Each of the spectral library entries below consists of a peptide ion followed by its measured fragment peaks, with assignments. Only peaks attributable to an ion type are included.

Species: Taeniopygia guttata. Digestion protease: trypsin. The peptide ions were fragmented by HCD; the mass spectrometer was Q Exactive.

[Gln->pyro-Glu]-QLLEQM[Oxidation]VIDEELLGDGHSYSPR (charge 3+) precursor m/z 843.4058
175.1191	67	y1
197.1287	27	a2
272.1721	21	y2
310.2114	14	a3
338.2072	36	b3
359.2013	12	y3
371.1928	15	LEQ internal
374.1211	22	DEE internal
439.2516	16	a4
467.2483	14	b4
487.2034	27	IDEE internal
488.2140	12	y9++
544.7595	13	y10++
609.2965	39	y5
742.3437	27	b6
746.3564	11	y6
787.8562	28	y14++
803.3759	44	y7
918.4045	18	y8
975.4274	100	y9
1088.5117	51	y10
1201.5978	21	y11
1574.7147	19	y14
Certainty: near certain

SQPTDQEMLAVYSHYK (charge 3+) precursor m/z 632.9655
136.0756	18	Y immonium
143.1177	5	AV-CO internal
147.1128	13	y1
171.1122	26	AV internal
181.0974	6	PT-H2O internal
188.1036	11	a2
197.1045	2	SH-CO internal
198.0873	9	b2-H2O
199.0714	23	b2-NH3
199.1078	16	PT internal
216.0978	100	b2
217.0805	2	TD internal
225.0983	7	SH internal
240.0985	3	QE-H2O internal
244.0926	7	DQ internal
258.1086	3	QE internal
273.1350	2	HY-CO internal
296.1223	12	b3-NH3
301.1289	9	HY internal
310.1757	22	y2
314.1339	26	PTD internal
345.1408	6	TDQ internal
370.1500	2	YSH-H2O internal
373.1352	7	DQE internal
388.1613	11	YSH internal
414.1972	3	b4
442.1926	22	QPTD internal
447.2335	23	y3
474.1825	2	TDQE internal
487.2277	3	VYSH internal
504.1742	3	DQEM internal
534.2666	30	y4
551.2253	2	YSHY internal
571.2365	35	PTDQE internal
679.3192	2	y5-H2O
697.3289	52	y5
702.2781	25	PTDQEM internal
786.3286	3	b7
796.3992	34	y6
832.8826	2	y14-NH3++
841.3965	8	y14++
867.4339	51	y7
980.5179	36	y8
1111.5591	27	y9
1222.5924	2	y10-H2O
1240.5990	15	y10
1368.6649	3	y11
1483.6849	10	y12
Certainty: near certain

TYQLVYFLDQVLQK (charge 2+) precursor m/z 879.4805
129.1022	39	y1-H2O
130.0863	24	y1-NH3
136.0755	44	Y immonium
147.1124	38	y1
185.1640	11	LV-CO internal
200.1391	12	QV-CO internal
201.1234	17	LD-CO internal
213.1592	13	LV internal
214.1547	25	QL-CO internal
228.1335	11	QV internal
229.1177	5	LD internal
237.1230	86	a2
242.1496	40	QL internal
244.0920	5	DQ internal
257.1602	12	y2-H2O
258.1439	17	y2-NH3
265.1184	47	b2
275.1706	20	y2
283.1432	5	YF-CO internal
292.1285	31	YQ internal
311.1378	5	YF internal
341.2192	22	QLV internal
343.1603	11	DQV internal
388.2550	28	y3
393.1755	99	b3
405.2150	10	YQL internal
456.2448	12	LDQV internal
478.2636	12	a4
487.3232	21	y4
488.2466	10	b4-H2O
506.2620	48	b4
587.3229	11	b5-H2O
598.3558	5	y5-NH3
605.3268	14	b5
615.3834	20	y5
730.4099	28	y6
843.4957	28	y7
973.5336	45	y8-NH3
990.5637	43	y8
1153.6229	100	y9
1252.6882	45	y10
1365.7880	19	y11
Certainty: near certain